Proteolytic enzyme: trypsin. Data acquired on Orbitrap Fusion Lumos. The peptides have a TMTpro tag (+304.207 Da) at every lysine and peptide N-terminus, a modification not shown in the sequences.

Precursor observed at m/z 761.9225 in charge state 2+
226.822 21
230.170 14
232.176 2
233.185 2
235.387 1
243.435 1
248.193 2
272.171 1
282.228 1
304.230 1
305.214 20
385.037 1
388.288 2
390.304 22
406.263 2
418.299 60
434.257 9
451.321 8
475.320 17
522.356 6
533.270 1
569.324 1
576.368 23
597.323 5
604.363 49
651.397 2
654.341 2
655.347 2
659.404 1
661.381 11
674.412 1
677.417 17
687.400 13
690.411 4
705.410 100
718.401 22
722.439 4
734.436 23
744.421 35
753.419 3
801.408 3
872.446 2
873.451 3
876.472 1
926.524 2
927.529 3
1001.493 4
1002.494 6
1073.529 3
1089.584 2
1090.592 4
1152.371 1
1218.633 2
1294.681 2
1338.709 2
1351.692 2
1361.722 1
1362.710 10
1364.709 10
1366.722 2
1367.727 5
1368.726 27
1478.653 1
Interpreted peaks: y(1) at 451.321, y(2) at 522.356, y(3) at 651.397, y(4) at 722.439, y(6) at 926.524, y(7) at 1089.584, b(1) at 434.257, b(2) at 597.323, b(3) at 654.341, b(4) at 801.408, b(5) at 872.446, b(6) at 1001.493, y(4)-NH3 at 705.410, a(1) at 406.263, a(2) at 569.324, precursor-NH3^2+ at 753.419, intact tag at 305.214
Interpretation: EYGFAEAK
Assignment confidence: high, 99%
Modified residues: only the fixed ones
Monoisotopic mass: 1521.8324 Da
Matched intensity: 29%
Bonds covered: 7 of 7
Measured neutral mass: 1521.830 Da
Order taken from the database: none